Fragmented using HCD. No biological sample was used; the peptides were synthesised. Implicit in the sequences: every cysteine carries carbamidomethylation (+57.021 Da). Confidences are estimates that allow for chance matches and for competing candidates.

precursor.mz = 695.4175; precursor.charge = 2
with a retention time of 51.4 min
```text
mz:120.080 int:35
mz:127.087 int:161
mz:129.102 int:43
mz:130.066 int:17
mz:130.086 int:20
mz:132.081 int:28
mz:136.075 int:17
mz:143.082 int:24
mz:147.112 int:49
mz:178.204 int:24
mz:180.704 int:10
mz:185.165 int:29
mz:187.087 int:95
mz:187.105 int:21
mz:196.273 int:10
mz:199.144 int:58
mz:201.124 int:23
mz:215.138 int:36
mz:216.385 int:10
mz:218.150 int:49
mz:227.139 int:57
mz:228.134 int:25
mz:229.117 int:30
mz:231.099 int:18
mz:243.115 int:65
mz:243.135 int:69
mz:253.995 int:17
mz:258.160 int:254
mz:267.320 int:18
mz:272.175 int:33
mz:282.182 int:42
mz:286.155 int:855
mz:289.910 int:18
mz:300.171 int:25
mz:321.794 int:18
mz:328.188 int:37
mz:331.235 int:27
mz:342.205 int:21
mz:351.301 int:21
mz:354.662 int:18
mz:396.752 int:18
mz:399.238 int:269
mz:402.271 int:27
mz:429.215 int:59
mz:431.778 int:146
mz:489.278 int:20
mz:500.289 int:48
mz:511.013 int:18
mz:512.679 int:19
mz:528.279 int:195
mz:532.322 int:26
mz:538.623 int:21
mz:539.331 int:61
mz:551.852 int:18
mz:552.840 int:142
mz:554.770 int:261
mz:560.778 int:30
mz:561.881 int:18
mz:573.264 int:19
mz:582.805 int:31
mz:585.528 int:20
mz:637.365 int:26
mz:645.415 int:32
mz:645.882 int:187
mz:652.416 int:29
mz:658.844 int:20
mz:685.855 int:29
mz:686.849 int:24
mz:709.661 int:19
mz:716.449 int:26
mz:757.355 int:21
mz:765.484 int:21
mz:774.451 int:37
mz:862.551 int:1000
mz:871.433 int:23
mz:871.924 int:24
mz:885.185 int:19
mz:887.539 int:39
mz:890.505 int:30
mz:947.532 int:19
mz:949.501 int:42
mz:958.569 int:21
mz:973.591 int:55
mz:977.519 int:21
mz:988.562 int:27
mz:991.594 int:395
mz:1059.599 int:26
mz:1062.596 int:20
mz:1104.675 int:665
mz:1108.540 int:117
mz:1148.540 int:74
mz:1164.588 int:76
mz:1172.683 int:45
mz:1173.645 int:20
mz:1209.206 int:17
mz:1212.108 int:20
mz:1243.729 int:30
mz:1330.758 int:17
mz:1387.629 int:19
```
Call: VWLEPLLHAIAK - 99%
Modified residues: none; Formula: C68H108N16O15; Error: +1.8 ppm; Explained intensity: 68%; Cleavages seen: 10 of 11
Fragment assignments: 129.102 -> y1-H2O | 130.086 -> y1-NH3 | 147.112 -> y1 | 201.124 -> y2-NH3 | 215.138 -> internal LE-CO | 218.150 -> y2 | 243.135 -> internal LE | 258.160 -> a2 | 272.175 -> internal WL-CO | 286.155 -> b2 | 300.171 -> internal WL | 331.235 -> y3 | 399.238 -> b3 | 402.271 -> y4 | 429.215 -> internal WLE | 431.778 -> y8(2+) | 500.289 -> a4 | 528.279 -> b4 | 532.322 -> internal PLLHA | 539.331 -> y5 | 552.840 -> y10(2+) | 637.365 -> y11-NH3(2+) | 645.882 -> y11(2+) | 652.416 -> y6 | 862.551 -> y8 | 973.591 -> y9-H2O | 988.562 -> b8 | 991.594 -> y9 | 1059.599 -> b9 | 1104.675 -> y10 | 1172.683 -> b10 | 1243.729 -> b11